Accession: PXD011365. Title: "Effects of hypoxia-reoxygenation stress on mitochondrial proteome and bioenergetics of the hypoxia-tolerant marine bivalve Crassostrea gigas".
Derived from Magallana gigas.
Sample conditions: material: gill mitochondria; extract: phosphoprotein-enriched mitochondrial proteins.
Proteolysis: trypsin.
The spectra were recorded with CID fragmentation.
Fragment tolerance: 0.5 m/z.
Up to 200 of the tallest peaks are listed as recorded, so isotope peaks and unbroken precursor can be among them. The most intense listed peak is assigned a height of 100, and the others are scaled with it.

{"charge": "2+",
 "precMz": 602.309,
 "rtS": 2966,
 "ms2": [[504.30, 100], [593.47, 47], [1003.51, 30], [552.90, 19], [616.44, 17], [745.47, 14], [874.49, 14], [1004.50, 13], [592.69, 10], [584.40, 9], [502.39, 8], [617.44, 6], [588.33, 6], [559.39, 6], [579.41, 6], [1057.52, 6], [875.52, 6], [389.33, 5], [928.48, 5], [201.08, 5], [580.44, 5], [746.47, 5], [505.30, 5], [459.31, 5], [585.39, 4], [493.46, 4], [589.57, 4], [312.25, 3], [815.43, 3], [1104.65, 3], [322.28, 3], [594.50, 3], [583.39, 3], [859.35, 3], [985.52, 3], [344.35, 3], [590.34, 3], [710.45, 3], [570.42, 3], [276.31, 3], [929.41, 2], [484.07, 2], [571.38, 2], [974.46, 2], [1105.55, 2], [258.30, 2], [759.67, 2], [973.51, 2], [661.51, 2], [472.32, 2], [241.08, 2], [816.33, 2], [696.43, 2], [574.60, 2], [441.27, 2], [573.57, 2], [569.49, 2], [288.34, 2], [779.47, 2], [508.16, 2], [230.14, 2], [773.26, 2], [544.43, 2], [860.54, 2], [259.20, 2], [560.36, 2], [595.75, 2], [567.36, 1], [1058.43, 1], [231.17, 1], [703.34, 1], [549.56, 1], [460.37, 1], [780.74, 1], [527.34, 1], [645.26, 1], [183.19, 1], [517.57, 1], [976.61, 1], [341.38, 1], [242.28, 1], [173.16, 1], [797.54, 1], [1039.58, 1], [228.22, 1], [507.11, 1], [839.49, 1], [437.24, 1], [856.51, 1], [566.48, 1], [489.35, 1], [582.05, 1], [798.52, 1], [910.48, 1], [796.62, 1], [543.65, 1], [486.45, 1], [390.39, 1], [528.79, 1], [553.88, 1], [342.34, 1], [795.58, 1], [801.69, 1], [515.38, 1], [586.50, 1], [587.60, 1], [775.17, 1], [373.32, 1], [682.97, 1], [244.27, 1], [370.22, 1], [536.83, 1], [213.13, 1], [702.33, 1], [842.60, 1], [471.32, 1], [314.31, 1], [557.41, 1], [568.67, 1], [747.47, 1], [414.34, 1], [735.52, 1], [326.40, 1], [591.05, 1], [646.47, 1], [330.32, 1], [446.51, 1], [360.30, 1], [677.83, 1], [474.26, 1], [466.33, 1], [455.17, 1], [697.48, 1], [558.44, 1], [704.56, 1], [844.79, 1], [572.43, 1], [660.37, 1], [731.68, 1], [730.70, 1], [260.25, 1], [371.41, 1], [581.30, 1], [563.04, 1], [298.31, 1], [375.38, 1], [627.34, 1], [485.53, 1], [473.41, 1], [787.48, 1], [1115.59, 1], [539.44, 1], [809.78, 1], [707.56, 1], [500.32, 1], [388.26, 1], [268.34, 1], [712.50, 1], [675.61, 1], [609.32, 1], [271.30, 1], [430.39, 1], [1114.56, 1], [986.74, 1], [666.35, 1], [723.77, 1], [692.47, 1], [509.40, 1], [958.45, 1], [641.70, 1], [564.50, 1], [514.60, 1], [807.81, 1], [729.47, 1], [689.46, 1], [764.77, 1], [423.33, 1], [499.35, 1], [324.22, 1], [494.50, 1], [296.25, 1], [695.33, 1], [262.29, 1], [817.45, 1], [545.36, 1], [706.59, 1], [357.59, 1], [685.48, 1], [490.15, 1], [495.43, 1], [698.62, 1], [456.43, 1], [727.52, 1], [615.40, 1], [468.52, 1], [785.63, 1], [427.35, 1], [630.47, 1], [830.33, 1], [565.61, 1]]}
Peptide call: VTEEEGGLLEK
Match probability: 0.99
PTMs: none
Elemental formula: C51H86N12O21
Bond coverage: 10 of 10
From protein: non-specific serine/threonine protein kinase (A0A8W8I6P8)
Position in protein: 114-124
Organism: Magallana gigas
Stretches of unproven order: none
Matched peaks: b2 201.08 | y2 276.31 | b3-18 312.25 | y3 389.33 | y3 isotope 390.39 | b4 459.31 | b4 isotope 460.37 | y4 502.39 | y10^2 552.90 | y5 559.39 | y5 isotope 560.36 | b5-18 570.42 | b5 588.33 | precursor-18^2 593.47 | y6 616.44 | y6 isotope 617.44 | y7 745.47 | y7 isotope 746.47 | b8 815.43 | b8 isotope 816.33 | y8 874.49 | y8 isotope 875.52 | b9 928.48 | b9 isotope 929.41 | y9-18 985.52 | y9 1003.51 | y9 isotope 1004.50 | b10 1057.52 | b10 isotope 1058.43 | y10 1104.65 | y10 isotope 1105.55